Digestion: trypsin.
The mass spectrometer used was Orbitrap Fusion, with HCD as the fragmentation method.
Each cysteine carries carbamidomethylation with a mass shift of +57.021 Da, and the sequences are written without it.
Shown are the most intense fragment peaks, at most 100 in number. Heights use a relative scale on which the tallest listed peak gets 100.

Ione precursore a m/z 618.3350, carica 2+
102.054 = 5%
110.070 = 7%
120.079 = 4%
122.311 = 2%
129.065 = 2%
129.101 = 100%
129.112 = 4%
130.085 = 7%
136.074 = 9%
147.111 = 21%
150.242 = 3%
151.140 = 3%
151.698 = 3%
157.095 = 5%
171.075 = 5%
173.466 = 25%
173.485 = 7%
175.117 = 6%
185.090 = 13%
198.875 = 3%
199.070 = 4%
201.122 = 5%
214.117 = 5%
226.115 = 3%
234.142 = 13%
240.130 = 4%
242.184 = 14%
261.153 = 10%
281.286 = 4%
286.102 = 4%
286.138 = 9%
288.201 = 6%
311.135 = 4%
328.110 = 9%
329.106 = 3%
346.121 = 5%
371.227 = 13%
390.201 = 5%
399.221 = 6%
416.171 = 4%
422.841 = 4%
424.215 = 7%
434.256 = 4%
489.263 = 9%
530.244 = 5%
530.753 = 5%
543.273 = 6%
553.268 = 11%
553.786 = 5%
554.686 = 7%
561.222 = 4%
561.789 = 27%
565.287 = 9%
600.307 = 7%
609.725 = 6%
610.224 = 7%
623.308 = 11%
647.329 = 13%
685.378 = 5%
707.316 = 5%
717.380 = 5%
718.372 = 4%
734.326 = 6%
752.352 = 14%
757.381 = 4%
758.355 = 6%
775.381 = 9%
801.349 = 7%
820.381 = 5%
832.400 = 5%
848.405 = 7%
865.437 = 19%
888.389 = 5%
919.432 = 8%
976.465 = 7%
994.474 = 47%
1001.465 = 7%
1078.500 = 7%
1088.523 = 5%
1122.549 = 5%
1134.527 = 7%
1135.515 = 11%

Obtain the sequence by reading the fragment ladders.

At charge 2+, a precursor m/z of 618.3350 gives a neutral mass of 1234.655 Da.

y ions read from the C-terminal end; the starting point is water plus a proton (19.018):
y1 147.111: +128.093 = K
y2 261.153: +114.042 = N
y3 424.215: +163.062 = Y
y5 623.308: +199.093 = a mass that would fit A + Q
y6 752.352: +129.044 = E
y7 865.437: +113.085 = L/I
y8 994.474: +129.037 = E
Taking the last y ion from MH+ leaves 241.19 = a mass that would fit K + L/I

For the b series, read from the N-terminus and start from a proton (1.007):
b2 242.184: +241.177 = a mass that would fit K + L/I
b3 371.227: +129.043 = E

Partial sequence: [241.177]ELE[199.093]YNK. Mass does not tell L from I, so L stands for either.

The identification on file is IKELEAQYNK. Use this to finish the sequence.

241.177: IK, 241.179 by calculation
199.093: AQ, 199.096 by calculation
The peptide's calculated mass is 1234.656 Da.

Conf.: confident, 99%
Peak identities:
- 102.054: immonium E
- 129.101: y1-H2O
- 130.085: y1-NH3
- 136.074: immonium Y
- 147.111: y1
- 242.184: b2
- 261.153: y2
- 371.227: b3
- 424.215: y3
- 561.789: y9^2+
- 623.308: y5
- 752.352: y6
- 848.405: y7-NH3
- 865.437: y7
- 976.465: y8-H2O
- 994.474: y8
Looks chimeric with: VGGTSDVEVNEK [z=2] - b2 157.095, b3 214.117, y4 489.263, y7 832.400, y8 919.432